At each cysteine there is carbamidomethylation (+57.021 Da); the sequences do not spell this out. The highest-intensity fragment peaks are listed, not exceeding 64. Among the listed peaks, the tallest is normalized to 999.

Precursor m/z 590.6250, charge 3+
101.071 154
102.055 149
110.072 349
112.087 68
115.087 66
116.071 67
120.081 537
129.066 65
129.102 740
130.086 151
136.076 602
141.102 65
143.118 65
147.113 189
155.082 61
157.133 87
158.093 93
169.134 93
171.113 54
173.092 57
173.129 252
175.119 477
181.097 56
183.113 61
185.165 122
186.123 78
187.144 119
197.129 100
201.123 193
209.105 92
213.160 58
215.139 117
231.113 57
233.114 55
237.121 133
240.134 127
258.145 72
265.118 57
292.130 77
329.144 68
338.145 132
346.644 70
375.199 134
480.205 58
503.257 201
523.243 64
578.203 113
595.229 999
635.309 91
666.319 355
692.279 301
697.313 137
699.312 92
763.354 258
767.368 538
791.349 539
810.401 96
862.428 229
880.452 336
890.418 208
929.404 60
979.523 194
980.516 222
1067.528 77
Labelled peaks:
595.229  b4
136.076  imm Y
791.349  b6
767.368  y6
175.119  y1
666.319  y5
880.452  y7
692.279  b5
763.354  a6
862.428  a7
890.418  b7
503.257  y4
979.523  y8
101.071  imm Q
102.055  imm E
375.199  y3
237.121  int TY-CO
185.165  int VL-CO
187.144  int LT-CO
215.139  int LT
578.203  b4-NH3
197.129  int PV
169.134  int PV-CO
158.093  y1-NH3
292.130  int YQ
346.644  b5 2+
112.087  imm R-NH3
329.144  int QAE
213.160  int VL
480.205  b3
265.118  int TY
ID: RYCDPVVLTYQAER (prob. 99%)
Modifications: only the fixed ones
Chemical formula: C77H120N22O24S
Calculated mass: 1768.8567 Da
Mass error: -2.0 ppm
Explained intensity: 61%
Species: Homo sapiens

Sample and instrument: Organism(s): Homo sapiens. Experimental condition: material: peripheral blood mononuclear cells; treatment: inflammatory stimulation plus dexamethasone; extract: nuclear proteins; method: Q Exactive LC-MS/MS. The proteins had been digested by trypsin. The spectra were recorded with HCD fragmentation.